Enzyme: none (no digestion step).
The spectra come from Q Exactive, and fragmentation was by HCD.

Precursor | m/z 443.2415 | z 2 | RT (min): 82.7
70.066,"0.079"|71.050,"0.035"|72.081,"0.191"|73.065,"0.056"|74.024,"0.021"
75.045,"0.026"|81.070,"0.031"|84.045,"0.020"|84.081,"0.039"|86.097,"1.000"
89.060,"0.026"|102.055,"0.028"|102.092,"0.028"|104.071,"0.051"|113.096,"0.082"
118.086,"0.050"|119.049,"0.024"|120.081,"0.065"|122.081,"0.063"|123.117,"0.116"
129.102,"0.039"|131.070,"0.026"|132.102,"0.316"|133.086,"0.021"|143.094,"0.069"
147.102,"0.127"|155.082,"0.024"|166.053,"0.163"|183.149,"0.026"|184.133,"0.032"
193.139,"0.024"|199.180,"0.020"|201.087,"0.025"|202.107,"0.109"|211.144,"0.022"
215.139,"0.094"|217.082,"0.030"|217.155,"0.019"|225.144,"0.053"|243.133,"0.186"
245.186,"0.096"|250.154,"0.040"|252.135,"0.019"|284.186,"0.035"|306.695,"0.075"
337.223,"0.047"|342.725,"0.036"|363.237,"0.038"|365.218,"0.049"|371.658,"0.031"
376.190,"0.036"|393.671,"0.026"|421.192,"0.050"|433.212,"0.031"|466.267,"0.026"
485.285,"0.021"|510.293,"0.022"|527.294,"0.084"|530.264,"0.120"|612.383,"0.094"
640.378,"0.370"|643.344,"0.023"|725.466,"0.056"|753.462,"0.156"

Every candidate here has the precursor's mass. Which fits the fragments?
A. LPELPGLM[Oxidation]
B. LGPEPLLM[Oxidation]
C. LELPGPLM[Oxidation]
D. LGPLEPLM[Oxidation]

Option C.

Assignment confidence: 0.99
Identified fragments: 70.066 (immonium P); 84.045 (immonium E-H2O); 86.097 (immonium L/I); 102.055 (immonium E); 166.053 (y1); 215.139 (a2); 243.133 (b2); 252.135 (int(PGP)); 365.218 (int(LPGP)); 376.190 (y3); 433.212 (y4); 466.267 (y5-CH4SO); 510.293 (b5); 530.264 (y5); 643.344 (y6)